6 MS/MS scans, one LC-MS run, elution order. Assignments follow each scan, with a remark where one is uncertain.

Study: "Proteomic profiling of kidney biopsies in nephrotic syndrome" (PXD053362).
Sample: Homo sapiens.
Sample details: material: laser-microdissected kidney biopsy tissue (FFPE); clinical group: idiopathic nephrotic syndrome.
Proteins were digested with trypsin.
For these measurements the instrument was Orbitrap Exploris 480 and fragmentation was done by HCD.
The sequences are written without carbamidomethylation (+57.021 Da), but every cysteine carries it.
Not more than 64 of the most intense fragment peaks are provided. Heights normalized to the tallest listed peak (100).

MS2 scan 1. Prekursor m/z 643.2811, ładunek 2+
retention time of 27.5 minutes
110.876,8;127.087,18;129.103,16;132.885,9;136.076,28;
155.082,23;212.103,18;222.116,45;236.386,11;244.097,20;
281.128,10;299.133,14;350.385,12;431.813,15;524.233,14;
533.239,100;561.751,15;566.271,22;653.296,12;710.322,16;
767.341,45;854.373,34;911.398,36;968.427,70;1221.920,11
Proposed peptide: YGPGGSGGSGGYGGR
Confidence: 0.99
Bond coverage: 9 of 14; Observed mass: 1284.548 Da; Termini: one end was not made by the enzyme
Peak identities: 566.271 y6, 653.296 y7, 710.322 y8, 767.341 y9, 854.373 y10, 911.398 y11, 968.427 y12, 533.239 y13^2, 561.751 y14^2, 524.233 y13-18^2, 127.087 int GP-28, 155.082 int GP, 212.103 int GPG, 299.133 int PGGS, 136.076 immonium Y

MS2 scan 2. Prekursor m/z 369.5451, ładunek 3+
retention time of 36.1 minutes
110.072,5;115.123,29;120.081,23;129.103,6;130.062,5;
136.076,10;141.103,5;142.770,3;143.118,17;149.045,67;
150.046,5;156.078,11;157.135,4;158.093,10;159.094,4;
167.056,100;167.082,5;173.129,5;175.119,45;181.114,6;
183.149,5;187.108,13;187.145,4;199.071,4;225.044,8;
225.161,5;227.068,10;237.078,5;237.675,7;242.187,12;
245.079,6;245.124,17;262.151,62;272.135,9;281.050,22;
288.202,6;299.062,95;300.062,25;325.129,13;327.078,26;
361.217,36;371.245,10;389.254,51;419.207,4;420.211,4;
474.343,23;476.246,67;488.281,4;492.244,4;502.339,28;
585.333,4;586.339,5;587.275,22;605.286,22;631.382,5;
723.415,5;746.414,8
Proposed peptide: K(+14.02)VFIEDVSR
Confidence: 0.90
Bond coverage: 7 of 8; Observed mass: 1105.613 Da
Peak identities: 175.119 y1, 262.151 y2, 361.217 y3, 181.114 y3^2, 476.246 y4, 605.286 y5, 242.187 b2, 389.254 b3, 502.339 b4, 631.382 b5, 746.414 b6, 158.093 y1-17, 245.124 y2-17, 587.275 y5-18, 225.161 b2-17, 371.245 b3-18, 115.123 a1, 474.343 a4, 187.108 int VS, 227.068 int ED-18, 245.079 int ED, 120.081 immonium F

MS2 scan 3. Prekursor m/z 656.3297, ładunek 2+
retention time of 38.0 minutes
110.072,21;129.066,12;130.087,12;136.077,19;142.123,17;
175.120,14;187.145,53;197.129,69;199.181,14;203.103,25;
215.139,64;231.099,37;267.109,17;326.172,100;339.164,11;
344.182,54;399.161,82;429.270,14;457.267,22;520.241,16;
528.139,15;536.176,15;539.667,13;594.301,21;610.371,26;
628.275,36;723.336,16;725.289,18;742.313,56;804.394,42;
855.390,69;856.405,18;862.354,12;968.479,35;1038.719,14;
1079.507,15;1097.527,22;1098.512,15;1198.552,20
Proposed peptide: LTEIINTQHEN
Confidence: 0.99
Bond coverage: 7 of 10; Observed mass: 1310.645 Da; Termini: one end was not made by the enzyme
Peak identities: 399.161 y3, 628.275 y5, 742.313 y6, 855.390 y7, 968.479 y8, 1097.527 y9, 1198.552 y10, 215.139 b2, 344.182 b3, 457.267 b4, 725.289 y6-17, 1079.507 y9-18, 197.129 b2-18, 326.172 b3-18, 187.145 a2, 429.270 a4, 203.103 int TE-28, 231.099 int TE, 267.109 int HE, 110.072 immonium H

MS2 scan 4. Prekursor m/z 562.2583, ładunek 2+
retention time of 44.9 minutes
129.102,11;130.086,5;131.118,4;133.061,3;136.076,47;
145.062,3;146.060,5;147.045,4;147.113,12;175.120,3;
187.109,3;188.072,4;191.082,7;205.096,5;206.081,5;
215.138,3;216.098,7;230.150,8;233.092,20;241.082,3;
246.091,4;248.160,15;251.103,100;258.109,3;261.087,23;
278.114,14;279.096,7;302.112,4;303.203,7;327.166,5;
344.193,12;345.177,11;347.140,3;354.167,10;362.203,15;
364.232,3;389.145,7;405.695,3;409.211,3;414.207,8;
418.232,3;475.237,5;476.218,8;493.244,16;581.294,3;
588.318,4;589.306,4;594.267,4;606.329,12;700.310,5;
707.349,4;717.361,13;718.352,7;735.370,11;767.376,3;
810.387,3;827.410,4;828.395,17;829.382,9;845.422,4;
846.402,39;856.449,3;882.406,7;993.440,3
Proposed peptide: D(-18.01)YQELMNTK
Confidence: 0.55
Also possible: DYQE(-18.01)LMNTK (prob. 0.25); anything else (prob. 0.20)
The doubt is over which residue is modified.
Observed mass: 1122.502 Da
Peak identities (first sequence): 147.113 y1, 248.160 y2, 362.203 y3, 493.244 y4, 606.329 y5, 735.370 y6, 261.087 b2, 389.145 b3, 129.102 y1-18, 130.086 y1-17, 230.150 y2-18, 344.193 y3-18, 345.177 y3-17, 475.237 y4-18, 476.218 y4-17, 588.318 y5-18, 589.306 y5-17, 717.361 y6-18, 845.422 y7-18, 846.402 y7-17, 233.092 a2, 216.098 int NT, 246.091 int MN, 258.109 int QE, 347.140 int MNT, 136.076 immonium Y

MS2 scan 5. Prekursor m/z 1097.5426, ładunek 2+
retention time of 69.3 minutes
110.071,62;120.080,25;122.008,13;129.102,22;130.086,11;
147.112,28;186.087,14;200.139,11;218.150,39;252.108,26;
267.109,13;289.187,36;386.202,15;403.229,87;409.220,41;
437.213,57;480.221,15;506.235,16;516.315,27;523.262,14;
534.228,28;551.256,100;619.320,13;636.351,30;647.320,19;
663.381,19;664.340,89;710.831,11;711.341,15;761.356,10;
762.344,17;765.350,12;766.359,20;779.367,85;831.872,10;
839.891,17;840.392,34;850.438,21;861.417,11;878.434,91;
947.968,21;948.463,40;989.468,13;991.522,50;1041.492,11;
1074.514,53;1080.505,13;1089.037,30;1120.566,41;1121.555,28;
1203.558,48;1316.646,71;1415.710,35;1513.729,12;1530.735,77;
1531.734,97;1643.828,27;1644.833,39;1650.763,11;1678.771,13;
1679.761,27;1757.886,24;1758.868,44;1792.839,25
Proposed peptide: LGEHNIDVLEGNEQ(-17.03)FINAAK
Confidence: 0.40
Also possible: LGEHNIDVLEGN(-17.03)EQFINAAK (prob. 0.30); anything else (prob. 0.30)
The doubt is over which residue is modified.
Observed mass: 2193.071 Da
Peak identities (first sequence): 147.112 y1, 218.150 y2, 289.187 y3, 403.229 y4, 516.315 y5, 663.381 y6, 1074.514 y10, 1203.558 y11, 1316.646 y12, 1415.710 y13, 1530.735 y14, 1643.828 y15, 1757.886 y16, 947.968 y17^2, 437.213 b4, 551.256 b5, 664.340 b6, 779.367 b7, 878.434 b8, 991.522 b9, 1120.566 b10, 710.831 b13^2, 766.359 b14^2, 1678.771 b15, 839.891 b15^2, 129.102 y1-18, 130.086 y1-17, 200.139 y2-18, 386.202 y4-17, 1513.729 y14-17, 534.228 b5-17, 647.320 b6-17, 761.356 b7-18, 762.344 b7-17, 861.417 b8-17, 409.220 a4, 523.262 a5, 850.438 a8, 1650.763 a15, 1089.037 precursor-17^2, 186.087 int NA, 252.108 int HN, 267.109 int EH, 480.221 int HNID, 110.071 immonium H, 120.080 immonium F, 840.392 b15^2+i, 948.463 y17^2+i, 1531.734 y14+i, 1644.833 y15+i, 1679.761 b15+i

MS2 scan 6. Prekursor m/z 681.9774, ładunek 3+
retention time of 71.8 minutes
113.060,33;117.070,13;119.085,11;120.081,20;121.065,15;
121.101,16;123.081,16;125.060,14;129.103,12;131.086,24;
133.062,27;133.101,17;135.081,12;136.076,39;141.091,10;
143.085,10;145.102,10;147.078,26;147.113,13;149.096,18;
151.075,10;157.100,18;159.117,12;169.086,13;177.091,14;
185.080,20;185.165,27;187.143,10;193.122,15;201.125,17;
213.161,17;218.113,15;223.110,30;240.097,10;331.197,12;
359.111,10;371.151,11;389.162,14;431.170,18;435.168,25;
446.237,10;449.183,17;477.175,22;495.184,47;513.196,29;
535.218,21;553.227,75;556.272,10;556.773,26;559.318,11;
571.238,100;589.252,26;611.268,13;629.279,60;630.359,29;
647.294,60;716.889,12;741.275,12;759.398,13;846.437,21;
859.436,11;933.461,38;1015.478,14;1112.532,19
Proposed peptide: M(+15.99)VSDEYEQLSSEALEAAR
Confidence: 0.90
Bond coverage: 7 of 17; Observed mass: 2042.910 Da; Termini: one end was not made by the enzyme
Peak identities: 446.237 y4, 559.318 y5, 630.359 y6, 759.398 y7, 846.437 y8, 933.461 y9, 741.275 b6, 136.076 immonium Y